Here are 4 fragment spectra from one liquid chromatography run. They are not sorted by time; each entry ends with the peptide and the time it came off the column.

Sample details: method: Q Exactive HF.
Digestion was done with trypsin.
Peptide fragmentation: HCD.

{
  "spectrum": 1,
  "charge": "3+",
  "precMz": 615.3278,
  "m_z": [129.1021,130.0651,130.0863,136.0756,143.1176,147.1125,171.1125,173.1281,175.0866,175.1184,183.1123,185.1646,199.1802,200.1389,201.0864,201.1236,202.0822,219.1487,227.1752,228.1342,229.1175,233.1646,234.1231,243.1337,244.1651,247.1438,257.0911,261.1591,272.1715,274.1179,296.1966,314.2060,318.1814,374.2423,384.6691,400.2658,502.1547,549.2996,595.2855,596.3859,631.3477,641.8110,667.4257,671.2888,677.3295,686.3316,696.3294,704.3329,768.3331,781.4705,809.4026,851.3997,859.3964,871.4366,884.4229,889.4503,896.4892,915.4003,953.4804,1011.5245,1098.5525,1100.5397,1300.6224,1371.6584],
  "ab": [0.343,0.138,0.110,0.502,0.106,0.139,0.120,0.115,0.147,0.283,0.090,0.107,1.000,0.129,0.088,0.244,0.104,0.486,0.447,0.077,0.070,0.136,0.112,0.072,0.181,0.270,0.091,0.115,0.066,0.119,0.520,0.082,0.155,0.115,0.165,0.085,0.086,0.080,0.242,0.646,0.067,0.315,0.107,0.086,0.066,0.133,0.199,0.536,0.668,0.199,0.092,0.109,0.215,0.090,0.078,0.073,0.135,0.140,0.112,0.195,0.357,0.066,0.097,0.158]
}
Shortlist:
1. LIFVAW[Oxidation]SDDNAPVRPK: probable
Ion assignments: 129.1021 [y(1)-H2O+], 130.0863 [y(1)-NH3+], 147.1125 [y(1)+], 199.1802 [a(2)+], 227.1752 [b(2)+], 244.1651 [y(2)+], 318.1814 [internal-FVA], 374.2423 [b(3)+], 400.2658 [y(3)+], 596.3859 [y(5)+], 641.8110 [y(11)-H2O++], 667.4257 [y(6)+], 677.3295 [y(12)-H2O++], 686.3316 [y(12)++], 781.4705 [y(7)+], 809.4026 [y(14)++], 896.4892 [y(8)+], 1011.5245 [y(9)+], 1098.5525 [y(10)+], 1300.6224 [y(11)+], 1371.6584 [y(12)+]
tR = 89.8 min

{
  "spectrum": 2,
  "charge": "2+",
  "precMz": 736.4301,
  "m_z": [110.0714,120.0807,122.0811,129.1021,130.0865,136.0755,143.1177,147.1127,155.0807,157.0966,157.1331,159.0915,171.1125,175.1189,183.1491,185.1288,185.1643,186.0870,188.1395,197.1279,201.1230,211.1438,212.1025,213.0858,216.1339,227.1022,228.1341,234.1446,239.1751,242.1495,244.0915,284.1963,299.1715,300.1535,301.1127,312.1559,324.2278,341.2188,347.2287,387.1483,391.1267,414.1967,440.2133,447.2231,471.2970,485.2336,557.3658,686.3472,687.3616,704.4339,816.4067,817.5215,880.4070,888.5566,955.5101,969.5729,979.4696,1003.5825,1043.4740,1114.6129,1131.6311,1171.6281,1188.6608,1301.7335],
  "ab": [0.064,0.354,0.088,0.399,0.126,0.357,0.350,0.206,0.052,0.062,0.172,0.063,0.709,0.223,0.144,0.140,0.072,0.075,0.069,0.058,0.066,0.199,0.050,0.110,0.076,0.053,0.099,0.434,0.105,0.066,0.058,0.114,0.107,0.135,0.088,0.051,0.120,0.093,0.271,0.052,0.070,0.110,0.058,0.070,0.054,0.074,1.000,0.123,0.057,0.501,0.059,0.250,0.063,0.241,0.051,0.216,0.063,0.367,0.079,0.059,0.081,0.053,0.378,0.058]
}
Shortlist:
1. VALGQDALFPIISK: secure
Ion assignments: 120.0807 [immonium F], 129.1021 [y(1)-H2O+], 130.0865 [y(1)-NH3+], 143.1177 [a(2)+], 147.1127 [y(1)+], 157.1331 [internal-AL-CO], 171.1125 [b(2)+], 183.1491 [internal-PI-CO], 185.1288 [internal-AL], 186.0870 [internal-GQ], 201.1230 [internal-IS], 211.1438 [internal-PI], 216.1339 [y(2)-H2O+], 234.1446 [y(2)+], 242.1495 [internal-ALG], 244.0915 [internal-QD], 284.1963 [b(3)+], 299.1715 [internal-LGQ], 300.1535 [internal-DAL], 301.1127 [internal-GQD], 324.2278 [internal-PII], 341.2188 [b(4)+], 347.2287 [y(3)+], 414.1967 [internal-LGQD], 447.2231 [internal-DALF], 471.2970 [internal-LFPI], 557.3658 [y(5)+], 704.4339 [y(6)+], 817.5215 [y(7)+], 888.5566 [y(8)+], 1003.5825 [y(9)+], 1114.6129 [y(10)-NH3+], 1131.6311 [y(10)+], 1171.6281 [y(11)-NH3+], 1188.6608 [y(11)+]
tR = 120.8 min

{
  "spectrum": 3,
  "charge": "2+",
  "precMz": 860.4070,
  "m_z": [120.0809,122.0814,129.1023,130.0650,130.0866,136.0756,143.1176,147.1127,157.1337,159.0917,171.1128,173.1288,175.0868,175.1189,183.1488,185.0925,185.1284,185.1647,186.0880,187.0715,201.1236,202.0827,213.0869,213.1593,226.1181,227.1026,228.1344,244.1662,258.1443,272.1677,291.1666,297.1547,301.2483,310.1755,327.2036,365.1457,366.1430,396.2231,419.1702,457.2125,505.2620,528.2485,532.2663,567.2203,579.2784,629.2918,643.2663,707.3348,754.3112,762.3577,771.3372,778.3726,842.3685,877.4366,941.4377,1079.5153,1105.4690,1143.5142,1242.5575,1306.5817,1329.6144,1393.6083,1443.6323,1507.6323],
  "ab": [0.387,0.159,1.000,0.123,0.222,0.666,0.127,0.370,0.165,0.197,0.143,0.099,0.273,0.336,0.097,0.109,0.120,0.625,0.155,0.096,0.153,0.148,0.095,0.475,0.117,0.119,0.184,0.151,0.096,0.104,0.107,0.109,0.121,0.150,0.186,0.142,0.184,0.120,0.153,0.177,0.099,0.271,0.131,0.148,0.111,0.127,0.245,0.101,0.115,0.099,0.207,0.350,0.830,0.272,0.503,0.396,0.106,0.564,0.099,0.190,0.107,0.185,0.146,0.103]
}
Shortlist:
1. VLNSYW[Oxidation]VAQDAM[Oxidation]YK: probable
Ion assignments: 129.1023 [y(1)-H2O+], 130.0866 [y(1)-NH3+], 136.0756 [immonium Y], 143.1176 [internal-VA-CO], 147.1127 [y(1)+], 159.0917 [immonium W], 171.1128 [internal-VA], 185.1647 [a(2)+], 187.0715 [internal-DA], 202.0827 [internal-NS], 213.1593 [b(2)+], 228.1344 [internal-LN], 310.1755 [y(2)+], 327.2036 [b(3)+], 365.1457 [internal-NSY], 366.1430 [internal-YW[Oxidation]], 396.2231 [b(4)-H2O+], 457.2125 [y(3)+], 528.2485 [y(4)+], 567.2203 [internal-NSYW[Oxidation]], 579.2784 [y(5)-CH4SO+], 707.3348 [y(6)-CH4SO+], 754.3112 [y(6)-NH3+], 771.3372 [y(6)+], 778.3726 [y(7)-CH4SO+], 842.3685 [y(7)+], 877.4366 [y(8)-CH4SO+], 941.4377 [y(8)+], 1079.5153 [y(9)-CH4SO+], 1143.5142 [y(9)+], 1306.5817 [y(10)+], 1329.6144 [y(11)-CH4SO+], 1393.6083 [y(11)+]
tR = 76.5 min

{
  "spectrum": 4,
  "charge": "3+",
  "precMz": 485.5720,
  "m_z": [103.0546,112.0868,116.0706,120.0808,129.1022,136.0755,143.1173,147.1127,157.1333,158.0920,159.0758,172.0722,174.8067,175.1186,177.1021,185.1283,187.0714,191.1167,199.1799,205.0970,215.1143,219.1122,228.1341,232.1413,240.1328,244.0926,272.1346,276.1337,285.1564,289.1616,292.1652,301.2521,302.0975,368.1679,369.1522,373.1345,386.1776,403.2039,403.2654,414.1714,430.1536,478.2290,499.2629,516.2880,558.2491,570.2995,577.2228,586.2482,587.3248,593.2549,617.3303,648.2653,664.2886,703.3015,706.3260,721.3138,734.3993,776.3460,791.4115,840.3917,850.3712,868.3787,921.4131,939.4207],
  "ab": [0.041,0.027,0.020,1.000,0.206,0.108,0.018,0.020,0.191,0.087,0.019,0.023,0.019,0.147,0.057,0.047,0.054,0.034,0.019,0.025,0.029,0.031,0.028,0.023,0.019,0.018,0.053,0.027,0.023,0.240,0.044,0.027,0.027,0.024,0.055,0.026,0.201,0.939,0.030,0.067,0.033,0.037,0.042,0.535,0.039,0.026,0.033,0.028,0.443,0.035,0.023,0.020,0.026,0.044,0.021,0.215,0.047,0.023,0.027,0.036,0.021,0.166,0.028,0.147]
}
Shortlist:
1. YKGEDAGFAINGGR: probable
2. KYGEDAGFAINGGR: outside chance
These differ by one swap of neighbours.
Ion assignments, assuming the first: 112.0868 [immonium R-NH3], 120.0808 [immonium F], 136.0755 [immonium Y], 157.1333 [internal-AI-CO], 158.0920 [y(1)-NH3+], 159.0758 [internal-GE-CO], 172.0722 [internal-NG], 175.1186 [y(1)+], 177.1021 [internal-GF-CO], 185.1283 [internal-AI], 187.0714 [internal-GE], 191.1167 [internal-FA-CO], 205.0970 [internal-GF], 215.1143 [y(2)-NH3+], 219.1122 [internal-FA], 228.1341 [internal-IN], 232.1413 [y(2)+], 244.0926 [internal-DAG], 272.1346 [y(3)-NH3+], 276.1337 [internal-AGF], 285.1564 [internal-ING], 289.1616 [y(3)+], 292.1652 [b(2)+], 302.0975 [internal-GED], 373.1345 [internal-GEDA], 386.1776 [y(4)-NH3+], 403.2039 [y(4)+], 478.2290 [b(4)+], 499.2629 [y(5)-NH3+], 516.2880 [y(5)+], 570.2995 [y(6)-NH3+], 587.3248 [y(6)+], 593.2549 [b(5)+], 664.2886 [b(6)+], 703.3015 [b(7)-H2O+], 721.3138 [b(7)+], 734.3993 [y(7)+], 791.4115 [y(8)+], 840.3917 [a(8)+], 850.3712 [b(8)-H2O+], 868.3787 [b(8)+], 921.4131 [b(9)-H2O+], 939.4207 [b(9)+]
tR = 39.5 min